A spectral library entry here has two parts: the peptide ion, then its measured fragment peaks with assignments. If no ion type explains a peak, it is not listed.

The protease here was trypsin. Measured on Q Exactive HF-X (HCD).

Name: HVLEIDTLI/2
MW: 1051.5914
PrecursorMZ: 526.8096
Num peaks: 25
110.073 229 H immonium
132.104 689 y(1)+
185.167 159 internal VL-CO
187.146 140 internal TL-CO
201.126 169 internal ID-CO
209.142 222 a(2)+
213.163 132 internal VL
215.141 120 internal TL
227.178 147 y(2)-H2O+
229.121 283 internal ID
237.138 471 b(2)+
245.189 236 y(2)+
332.212 167 b(3)-H2O+
342.206 481 internal VLE
350.223 161 b(3)+
395.712 98 b(7)-H2O++
404.719 89 b(7)++
479.266 567 b(4)+
564.358 76 a(5)+
592.353 529 b(5)+
707.380 713 b(6)+
790.418 999 b(7)-H2O+
808.429 782 b(7)+
903.501 76 b(8)-H2O+
921.515 112 b(8)+
Confidence in the match: 0.99

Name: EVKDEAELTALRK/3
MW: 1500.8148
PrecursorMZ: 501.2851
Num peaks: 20
102.057 331 a(1)+
129.104 507 y(1)-H2O+
130.088 96 y(1)-NH3+
147.115 238 y(1)+
201.126 373 a(2)+
244.175 89 y(4)++
294.699 227 y(5)++
351.242 158 y(6)++
416.304 244 y(3)+
444.215 131 internal KDEA
454.236 102 b(4)-H2O+
487.341 555 y(4)+
495.283 294 prec-H2O+++
583.282 158 b(5)-H2O+
588.391 999 y(5)+
637.368 197 y(11)++
654.316 199 b(6)-H2O+
701.475 270 y(6)+
783.357 224 b(7)-H2O+
801.376 144 b(7)+
Confidence in the match: 0.99

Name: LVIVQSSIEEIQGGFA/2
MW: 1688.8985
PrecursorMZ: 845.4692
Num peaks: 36
101.073 95 Q immonium
102.056 41 E immonium
120.082 999 F immonium
177.104 93 internal GF-CO
185.167 204 a(2)+
186.090 119 internal QG
205.100 95 internal GF
213.162 433 b(2)+
215.142 43 internal IE-CO
216.101 37 internal QS
228.137 42 internal VQ
237.126 389 y(2)+
242.153 96 internal IQ
243.111 115 internal QGG
243.137 34 internal IE
259.096 58 internal EE
262.122 162 internal GGF
326.247 265 b(3)+
333.160 39 y(4)-H2O+
341.223 98 internal IVQ
351.170 77 y(4)+
372.180 33 internal IEE
390.180 53 internal QGGF
397.321 38 a(4)+
425.316 105 b(4)+
479.229 167 y(5)+
553.379 86 b(5)+
592.314 52 y(6)+
640.405 43 b(6)+
709.431 59 b(7)-H2O+
727.440 48 b(7)+
822.523 90 b(8)-H2O+
840.518 46 b(8)+
969.580 69 b(9)+
1080.589 34 b(10)-H2O+
1098.619 180 b(10)+
Confidence in the match: 0.99

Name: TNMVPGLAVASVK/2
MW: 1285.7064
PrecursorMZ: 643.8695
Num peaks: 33
104.055 40 M immonium
129.104 51 y(1)-H2O+
130.088 16 y(1)-NH3+
147.115 37 y(1)+
188.105 22 a(2)+
199.074 20 b(2)-NH3+
203.124 38 internal MV-CO
216.101 852 b(2)+
231.118 15 internal MV
246.094 16 internal NM
268.169 33 internal PGL
319.147 60 a(3)+
329.132 25 b(3)-H2O+
330.116 51 b(3)-NH3+
333.216 17 y(3)+
339.207 54 internal PGLA
345.164 17 internal NMV
347.142 697 b(3)+
404.256 62 y(4)+
418.214 55 a(4)+
421.266 64 y(9)++
428.202 15 b(4)-H2O+
429.183 18 b(4)-NH3+
438.276 53 internal PGLAV
446.212 70 b(4)+
503.324 32 y(5)+
509.314 65 internal PGLAVA
574.363 32 y(6)+
744.469 34 y(8)+
823.518 22 y(9)-H2O+
841.524 999 y(9)+
940.594 82 y(10)+
1071.639 55 y(11)+
Confidence in the match: 0.99